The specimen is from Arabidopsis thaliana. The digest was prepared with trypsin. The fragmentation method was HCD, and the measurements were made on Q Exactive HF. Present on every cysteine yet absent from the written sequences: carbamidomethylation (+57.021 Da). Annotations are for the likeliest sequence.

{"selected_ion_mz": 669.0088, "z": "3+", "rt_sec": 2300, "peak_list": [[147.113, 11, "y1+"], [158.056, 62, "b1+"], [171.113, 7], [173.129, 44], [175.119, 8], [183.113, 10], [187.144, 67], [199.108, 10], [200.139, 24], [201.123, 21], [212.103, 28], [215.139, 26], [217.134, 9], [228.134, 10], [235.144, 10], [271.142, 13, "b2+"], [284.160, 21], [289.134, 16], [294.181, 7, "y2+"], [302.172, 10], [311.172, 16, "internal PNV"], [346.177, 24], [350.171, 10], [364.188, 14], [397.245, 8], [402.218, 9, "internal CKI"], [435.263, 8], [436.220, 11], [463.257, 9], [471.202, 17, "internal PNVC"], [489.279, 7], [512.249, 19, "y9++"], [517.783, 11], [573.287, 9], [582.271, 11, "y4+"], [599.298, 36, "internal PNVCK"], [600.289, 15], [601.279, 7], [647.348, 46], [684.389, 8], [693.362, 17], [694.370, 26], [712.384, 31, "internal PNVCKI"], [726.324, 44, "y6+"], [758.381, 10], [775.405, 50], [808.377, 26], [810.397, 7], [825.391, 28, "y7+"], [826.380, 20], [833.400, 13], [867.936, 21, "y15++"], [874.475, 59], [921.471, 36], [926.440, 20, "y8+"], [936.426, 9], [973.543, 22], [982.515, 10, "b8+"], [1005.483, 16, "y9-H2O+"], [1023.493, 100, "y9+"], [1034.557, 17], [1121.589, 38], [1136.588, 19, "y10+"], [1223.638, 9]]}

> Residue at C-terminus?
Lysine, K.

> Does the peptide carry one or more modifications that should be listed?
Yes, carbamylation on the N-terminus.

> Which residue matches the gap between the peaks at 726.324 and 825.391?
Delta = 99.067; match: valine (V) (residue mass 99.068).

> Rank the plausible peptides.
[+43.0058]-NLPNVCKIPTVGSCQFK (strong)

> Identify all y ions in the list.
y1, y2, y4, y6, y7, y8, y9, y10 and y15.

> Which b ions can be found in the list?
b1, b2 and b8.

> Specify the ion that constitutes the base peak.
Peak at m/z 1023.493, assigned y9+: the last 9 residues (PTVGSCQFK), charge 1+.